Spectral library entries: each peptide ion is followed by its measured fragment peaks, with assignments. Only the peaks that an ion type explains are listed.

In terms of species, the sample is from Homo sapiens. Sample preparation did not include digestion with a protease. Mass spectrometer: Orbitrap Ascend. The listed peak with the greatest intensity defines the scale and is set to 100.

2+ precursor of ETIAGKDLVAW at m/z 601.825
159.092   24 Imm-W; 186.124   6 int GK; 203.103   14 a2; 205.097   100 y1; 213.087   23 b2-H2O
215.139   5 int TI; 231.097   14 b2; 257.161   5 int AGK; 258.124   6 y2-H2O; 276.134   100 y2
326.171   23 b3-H2O; 328.187   7 int DLV; 372.187   12 int AGKD; 397.209   8 b4-H2O; 399.225   8 int DLVA
414.234   7 int GKDL; 415.219   7 b4; 697.351   31 b7-H2O; 715.365   14 b7; 788.430   52 y7
810.437   31 b8-H2O; 828.450   20 b8; 859.468   54 y8; 909.510   27 b9-H2O; 927.517   38 b9
972.556   19 y9; 980.552   20 b10-H2O; 998.564   30 b10
Estimated probability: 0.99